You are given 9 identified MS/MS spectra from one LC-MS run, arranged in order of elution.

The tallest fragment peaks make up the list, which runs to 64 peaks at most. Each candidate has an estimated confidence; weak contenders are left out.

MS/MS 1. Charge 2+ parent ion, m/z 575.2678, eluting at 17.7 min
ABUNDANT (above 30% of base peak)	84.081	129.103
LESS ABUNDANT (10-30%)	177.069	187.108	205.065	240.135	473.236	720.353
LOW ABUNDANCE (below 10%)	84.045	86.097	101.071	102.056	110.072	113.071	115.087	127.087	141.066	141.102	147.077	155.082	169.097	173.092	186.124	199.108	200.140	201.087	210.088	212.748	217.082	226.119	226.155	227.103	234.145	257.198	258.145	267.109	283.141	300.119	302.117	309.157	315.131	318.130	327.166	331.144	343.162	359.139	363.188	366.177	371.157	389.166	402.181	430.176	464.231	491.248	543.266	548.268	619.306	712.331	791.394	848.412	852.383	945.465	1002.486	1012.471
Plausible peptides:
- M(ox)GPGATAGGAEKS [secure]
Modifications: oxidation on M1; Elemental formula: C45H76N14O19S; Theoretical neutral mass: 1148.5132 Da; Organism: Homo sapiens
Peaks accounted for: 234.145 [y2]; 363.188 [y3]; 491.248 [y5]; 548.268 [y6]; 619.306 [y7]; 720.353 [y8]; 791.394 [y9]; 848.412 [y10]; 945.465 [y11]; 473.236 [y11^2]; 1002.486 [y12]; 205.065 [b2]; 302.117 [b3]; 359.139 [b4]; 430.176 [b5]; 464.231 [y11-18^2]; 141.066 [b2-64]; 366.177 [b5-64]; 852.383 [b11-64]; 177.069 [a2]; 331.144 [a4]; 402.181 [a5]; 543.266 [parent-64^2]; 226.119 [int PGA]; 283.141 [int GPGA]; 315.131 [int GGAE]; 327.166 [int PGAT]; 84.045 [Imm-E-18]; 84.081 [Imm-K-17]; 102.056 [Imm-E]

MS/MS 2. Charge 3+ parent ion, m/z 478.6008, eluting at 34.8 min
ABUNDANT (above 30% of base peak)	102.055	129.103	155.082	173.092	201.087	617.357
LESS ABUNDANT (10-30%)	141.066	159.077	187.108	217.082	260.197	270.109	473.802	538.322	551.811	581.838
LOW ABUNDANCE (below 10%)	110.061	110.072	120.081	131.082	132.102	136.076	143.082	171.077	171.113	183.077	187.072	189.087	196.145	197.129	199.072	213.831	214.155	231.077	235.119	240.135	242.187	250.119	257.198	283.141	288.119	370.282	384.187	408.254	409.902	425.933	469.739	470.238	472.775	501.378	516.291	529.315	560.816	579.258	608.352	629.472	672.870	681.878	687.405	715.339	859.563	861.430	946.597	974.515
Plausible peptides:
- AEASESTEKKLKL [secure]
Modifications: none; Elemental formula: C61H108N16O23; Theoretical neutral mass: 1432.7773 Da; Organism: Homo sapiens
Peaks accounted for: 132.102 [y1]; 260.197 [y2]; 501.378 [y4]; 629.472 [y5]; 859.563 [y7]; 946.597 [y8]; 473.802 [y8^2]; 538.322 [y9^2]; 581.838 [y10^2]; 617.357 [y11^2]; 681.878 [y12^2]; 201.087 [b2]; 242.187 [y2-18]; 529.315 [y9-18^2]; 608.352 [y11-18^2]; 672.870 [y12-18^2]; 183.077 [b2-18]; 173.092 [a2]; 131.082 [int AS-28]; 141.066 [int AS-18]; 159.077 [int AS]; 171.077 [int ST-18]; 189.087 [int ST]; 199.072 [int SE-18]; 217.082 [int SE]; 257.198 [int KK]; 270.109 [int EAS-18]; 288.119 [int EAS]; 370.282 [int KKL]; 102.055 [Imm-E]

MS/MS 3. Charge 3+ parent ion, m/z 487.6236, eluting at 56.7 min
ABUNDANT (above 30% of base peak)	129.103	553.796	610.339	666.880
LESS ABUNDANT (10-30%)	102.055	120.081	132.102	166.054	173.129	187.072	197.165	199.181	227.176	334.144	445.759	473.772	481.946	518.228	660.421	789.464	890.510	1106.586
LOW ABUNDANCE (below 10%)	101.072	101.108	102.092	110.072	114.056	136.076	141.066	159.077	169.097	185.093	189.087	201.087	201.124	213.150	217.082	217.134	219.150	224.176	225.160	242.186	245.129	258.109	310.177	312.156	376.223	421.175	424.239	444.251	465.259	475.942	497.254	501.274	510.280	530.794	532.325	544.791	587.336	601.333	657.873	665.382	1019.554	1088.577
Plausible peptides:
- KLLSETEKRPFI [secure]
Modifications: none; Elemental formula: C67H113N17O19; Theoretical neutral mass: 1459.8399 Da; Organism: Homo sapiens
Peaks accounted for: 132.102 [y1]; 376.223 [y3]; 532.325 [y4]; 660.421 [y5]; 789.464 [y6]; 890.510 [y7]; 445.759 [y7^2]; 1019.554 [y8]; 510.280 [y8^2]; 1106.586 [y9]; 553.796 [y9^2]; 610.339 [y10^2]; 666.880 [y11^2]; 242.186 [b2]; 665.382 [b11^2]; 501.274 [y8-18^2]; 1088.577 [y9-18]; 544.791 [y9-18^2]; 601.333 [y10-18^2]; 657.873 [y11-18^2]; 224.176 [b2-18]; 225.160 [b2-17]; 101.108 [a1]; 481.946 [parent-17^3]; 173.129 [int LS-28]; 189.087 [int SE-28]; 199.181 [int LL-28]; 201.124 [int LS]; 217.082 [int SE]; 217.134 [int PF-28]; 227.176 [int LL]; 245.129 [int PF]; 102.055 [Imm-E]; 120.081 [Imm-F]

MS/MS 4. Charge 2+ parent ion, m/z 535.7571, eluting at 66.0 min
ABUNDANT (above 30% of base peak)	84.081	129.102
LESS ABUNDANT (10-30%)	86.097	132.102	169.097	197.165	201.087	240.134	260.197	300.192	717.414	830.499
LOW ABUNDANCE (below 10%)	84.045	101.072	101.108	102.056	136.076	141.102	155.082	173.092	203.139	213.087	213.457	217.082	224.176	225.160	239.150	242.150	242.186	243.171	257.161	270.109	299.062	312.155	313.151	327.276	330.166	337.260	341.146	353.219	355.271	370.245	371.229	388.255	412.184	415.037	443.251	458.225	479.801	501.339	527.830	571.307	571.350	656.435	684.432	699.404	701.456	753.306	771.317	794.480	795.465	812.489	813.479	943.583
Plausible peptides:
- AEETPDGAPAL [probable]
Modifications: none; Elemental formula: C45H71N11O19; Theoretical neutral mass: 1069.4928 Da; Organism: Homo sapiens
Peaks accounted for: 132.102 [y1]; 203.139 [y2]; 300.192 [y3]; 371.229 [y4]; 201.087 [b2]; 771.317 [b8]; 353.219 [y4-18]; 753.306 [b8-18]; 173.092 [a2]; 84.045 [Imm-E-18]; 86.097 [Imm-L/I]; 102.056 [Imm-E]
Likely co-fragmented peptide: KLISELQKL/2 at m/z 536.35, with 242.186 [b2]; 260.197 [y2]; 355.271 [b3]; 388.255 [y3]; 501.339 [y4]; 684.432 [b6]; 717.414 [y6]; 812.489 [b7]; 830.499 [y7]; 943.583 [y8]

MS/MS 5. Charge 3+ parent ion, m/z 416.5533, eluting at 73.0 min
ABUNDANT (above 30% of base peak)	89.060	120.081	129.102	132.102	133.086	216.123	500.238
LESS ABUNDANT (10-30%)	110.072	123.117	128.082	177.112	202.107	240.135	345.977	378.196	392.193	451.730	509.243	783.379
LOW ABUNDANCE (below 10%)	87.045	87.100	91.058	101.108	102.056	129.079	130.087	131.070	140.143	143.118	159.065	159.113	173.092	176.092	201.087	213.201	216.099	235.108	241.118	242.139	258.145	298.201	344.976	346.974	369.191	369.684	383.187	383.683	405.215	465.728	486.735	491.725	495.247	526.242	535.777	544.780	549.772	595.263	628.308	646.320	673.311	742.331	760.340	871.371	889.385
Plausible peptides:
- KEFGPSHFSVL [secure]
Modifications: none; Elemental formula: C59H86N14O16; Theoretical neutral mass: 1246.6346 Da; Organism: Homo sapiens
Peaks accounted for: 132.102 [y1]; 258.145 [b2]; 405.215 [b3]; 646.320 [b6]; 783.379 [b7]; 392.193 [b7^2]; 465.728 [b8^2]; 509.243 [b9^2]; 240.135 [b2-18]; 241.118 [b2-17]; 628.308 [b6-18]; 383.187 [b7-18^2]; 383.683 [b7-17^2]; 500.238 [b9-18^2]; 549.772 [b10-18^2]; 101.108 [a1]; 102.056 [Imm-E]; 110.072 [Imm-H]; 120.081 [Imm-F]

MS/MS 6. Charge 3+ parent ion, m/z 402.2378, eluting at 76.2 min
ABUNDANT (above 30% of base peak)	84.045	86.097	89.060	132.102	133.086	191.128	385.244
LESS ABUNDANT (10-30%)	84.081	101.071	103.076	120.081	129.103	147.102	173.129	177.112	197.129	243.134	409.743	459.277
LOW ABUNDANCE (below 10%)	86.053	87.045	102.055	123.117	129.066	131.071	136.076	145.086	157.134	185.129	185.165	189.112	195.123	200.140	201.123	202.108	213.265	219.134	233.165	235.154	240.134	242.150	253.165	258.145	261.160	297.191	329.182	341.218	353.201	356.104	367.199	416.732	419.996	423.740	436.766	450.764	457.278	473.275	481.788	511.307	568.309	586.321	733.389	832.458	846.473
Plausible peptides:
- KEAKEFLVQL [secure]
Modifications: none; Elemental formula: C56H93N13O16; Theoretical neutral mass: 1203.6863 Da
Peaks accounted for: 132.102 [y1]; 258.145 [b2]; 329.182 [b3]; 457.278 [b4]; 586.321 [b5]; 733.389 [b6]; 367.199 [b6^2]; 846.473 [b7]; 423.740 [b7^2]; 473.275 [b8^2]; 242.150 [y2-18]; 243.134 [y2-17]; 341.218 [y3-18]; 240.134 [b2-18]; 568.309 [b5-18]; 84.045 [Imm-E-18]; 84.081 [Imm-K-17]; 86.097 [Imm-L/I]; 101.071 [Imm-Q]; 102.055 [Imm-E]; 120.081 [Imm-F]

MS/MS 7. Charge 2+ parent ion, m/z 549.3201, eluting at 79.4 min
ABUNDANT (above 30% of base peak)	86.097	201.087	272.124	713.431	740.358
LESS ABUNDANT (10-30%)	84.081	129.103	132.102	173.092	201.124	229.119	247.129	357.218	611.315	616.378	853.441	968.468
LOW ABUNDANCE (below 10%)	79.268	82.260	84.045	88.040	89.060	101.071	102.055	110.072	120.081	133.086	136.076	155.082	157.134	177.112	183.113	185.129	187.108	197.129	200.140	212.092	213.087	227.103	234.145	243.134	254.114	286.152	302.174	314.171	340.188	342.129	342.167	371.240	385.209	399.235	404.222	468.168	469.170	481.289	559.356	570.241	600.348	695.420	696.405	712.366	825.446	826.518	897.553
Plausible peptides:
- AEALPGGLRTL [secure]
Modifications: none; Elemental formula: C48H84N14O15; Theoretical neutral mass: 1096.6241 Da; Organism: Homo sapiens
Peaks accounted for: 132.102 [y1]; 559.356 [y5]; 616.378 [y6]; 713.431 [y7]; 357.218 [y7^2]; 826.518 [y8]; 897.553 [y9]; 201.087 [b2]; 272.124 [b3]; 385.209 [b4]; 371.240 [y3-18]; 695.420 [y7-18]; 696.405 [y7-17]; 254.114 [b3-18]; 173.092 [a2]; 155.082 [int PG]; 157.134 [int AL-28]; 185.129 [int AL]; 314.171 [int EAL]; 481.289 [int PGGLR]; 84.045 [Imm-E-18]; 86.097 [Imm-L/I]; 102.055 [Imm-E]

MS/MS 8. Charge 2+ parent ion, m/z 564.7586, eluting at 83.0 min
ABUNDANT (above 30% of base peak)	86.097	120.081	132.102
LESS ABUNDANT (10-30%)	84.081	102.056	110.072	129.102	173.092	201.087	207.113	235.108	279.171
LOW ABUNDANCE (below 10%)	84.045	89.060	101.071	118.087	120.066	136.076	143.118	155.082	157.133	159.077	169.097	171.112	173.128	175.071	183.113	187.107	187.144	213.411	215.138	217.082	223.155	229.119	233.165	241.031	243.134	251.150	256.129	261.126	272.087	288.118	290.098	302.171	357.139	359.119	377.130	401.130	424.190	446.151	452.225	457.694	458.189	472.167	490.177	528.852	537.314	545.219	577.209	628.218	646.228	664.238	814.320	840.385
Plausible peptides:
- AESSDSSVSFI [secure]
Modifications: none; Elemental formula: C47H73N11O21; Theoretical neutral mass: 1127.4982 Da; Organism: Homo sapiens
Peaks accounted for: 132.102 [y1]; 279.171 [y2]; 201.087 [b2]; 288.118 [b3]; 490.177 [b5]; 577.209 [b6]; 664.238 [b7]; 357.139 [b4-18]; 472.167 [b5-18]; 646.228 [b7-18]; 173.092 [a2]; 169.097 [int SV-18]; 175.071 [int SS]; 187.107 [int SV]; 207.113 [int SF-28]; 217.082 [int ES]; 235.108 [int SF]; 272.087 [int SSD-18]; 290.098 [int SSD]; 377.130 [int SSDS]; 84.045 [Imm-E-18]; 86.097 [Imm-L/I]; 102.056 [Imm-E]; 120.081 [Imm-F]

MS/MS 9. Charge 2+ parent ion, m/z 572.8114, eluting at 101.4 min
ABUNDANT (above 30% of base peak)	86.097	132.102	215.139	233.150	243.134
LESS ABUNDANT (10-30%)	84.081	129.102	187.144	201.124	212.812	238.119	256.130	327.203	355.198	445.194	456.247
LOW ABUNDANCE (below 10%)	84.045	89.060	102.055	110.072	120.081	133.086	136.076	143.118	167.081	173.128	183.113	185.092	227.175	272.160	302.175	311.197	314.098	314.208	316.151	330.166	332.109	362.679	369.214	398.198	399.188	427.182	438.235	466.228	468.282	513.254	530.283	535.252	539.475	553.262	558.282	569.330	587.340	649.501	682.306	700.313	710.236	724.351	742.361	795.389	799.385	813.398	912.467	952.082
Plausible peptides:
- LESDLPSAVTL [secure]
Modifications: none; Elemental formula: C50H85N11O19; Theoretical neutral mass: 1143.6023 Da; Organism: Homo sapiens
Peaks accounted for: 132.102 [y1]; 233.150 [y2]; 587.340 [y6]; 243.134 [b2]; 330.166 [b3]; 445.194 [b4]; 558.282 [b5]; 742.361 [b7]; 813.398 [b8]; 912.467 [b9]; 314.208 [y3-18]; 569.330 [y6-18]; 427.182 [b4-18]; 724.351 [b7-18]; 795.389 [b8-18]; 215.139 [a2]; 302.175 [a3]; 530.283 [a5]; 167.081 [int PS-18]; 173.128 [int VT-28]; 183.113 [int VT-18]; 185.092 [int PS]; 201.124 [int VT]; 238.119 [int PSA-18]; 256.130 [int PSA]; 272.160 [int AVT]; 314.098 [int ESD-18]; 316.151 [int SDL]; 332.109 [int ESD]; 355.198 [int PSAV]; 369.214 [int LPSA]; 456.247 [int PSAVT]; 84.045 [Imm-E-18]; 86.097 [Imm-L/I]; 102.055 [Imm-E]

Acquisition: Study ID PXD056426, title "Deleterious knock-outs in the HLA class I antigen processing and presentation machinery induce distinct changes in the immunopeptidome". The sample analysed here came from Homo sapiens. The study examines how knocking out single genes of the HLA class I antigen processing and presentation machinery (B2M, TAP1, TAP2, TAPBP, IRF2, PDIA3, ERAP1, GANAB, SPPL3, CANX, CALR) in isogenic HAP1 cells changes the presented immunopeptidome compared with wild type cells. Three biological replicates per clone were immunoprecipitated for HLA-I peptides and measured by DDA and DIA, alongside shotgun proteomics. Sample details: strain: HAP1; material: cultured cells; extract: HLA class I immunopeptides (W6/32 immunoprecipitation). The peptides went into the measurement without being digested by a protease. Which instrument and fragmentation? Q Exactive HF and HCD.